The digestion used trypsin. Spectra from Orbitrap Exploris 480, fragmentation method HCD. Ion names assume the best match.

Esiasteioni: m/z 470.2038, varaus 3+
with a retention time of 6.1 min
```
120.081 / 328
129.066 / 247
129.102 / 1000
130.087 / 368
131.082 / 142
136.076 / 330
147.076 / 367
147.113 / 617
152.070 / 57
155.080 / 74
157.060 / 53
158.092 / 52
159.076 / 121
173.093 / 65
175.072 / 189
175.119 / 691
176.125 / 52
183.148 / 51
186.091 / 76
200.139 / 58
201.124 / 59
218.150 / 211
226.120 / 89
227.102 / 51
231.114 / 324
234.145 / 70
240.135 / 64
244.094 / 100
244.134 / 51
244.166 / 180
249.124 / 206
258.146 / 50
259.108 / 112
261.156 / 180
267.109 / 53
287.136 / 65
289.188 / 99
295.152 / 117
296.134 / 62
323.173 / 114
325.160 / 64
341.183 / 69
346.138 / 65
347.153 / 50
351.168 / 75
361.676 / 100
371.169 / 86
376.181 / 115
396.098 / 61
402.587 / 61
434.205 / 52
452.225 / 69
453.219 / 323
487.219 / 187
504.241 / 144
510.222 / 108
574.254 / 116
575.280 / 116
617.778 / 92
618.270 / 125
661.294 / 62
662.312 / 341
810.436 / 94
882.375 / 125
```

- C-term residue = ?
  K, that is, lysine.

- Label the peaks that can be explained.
  147.11 = y1; 218.15 = y2; 289.19 = y3; 882.38 = y8; 510.22 = y9^2; 574.25 = y11^2; 617.78 = y12^2; 661.29 = y13^2; 175.07 = b2; 129.10 = y1-18; 130.09 = y1-17; 200.14 = y2-18; 201.12 = y2-17; 157.06 = b2-18; 244.09 = b3-18; 147.08 = a2; 136.08 = imm Y

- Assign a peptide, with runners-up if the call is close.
  SSSAGHDDAYEAAK (confidence 99%)

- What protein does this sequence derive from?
  Cytochrome c oxidase subunit 6a, mitochondrial (COX6A, Q9T070), residues 30 to 43 (not unique: other genes encoding it, 3).

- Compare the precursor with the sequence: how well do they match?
  Theoretical m/z 470.2040; mass error -0.5 ppm.

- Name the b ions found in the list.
  b2.

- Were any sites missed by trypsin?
  No missed cleavages.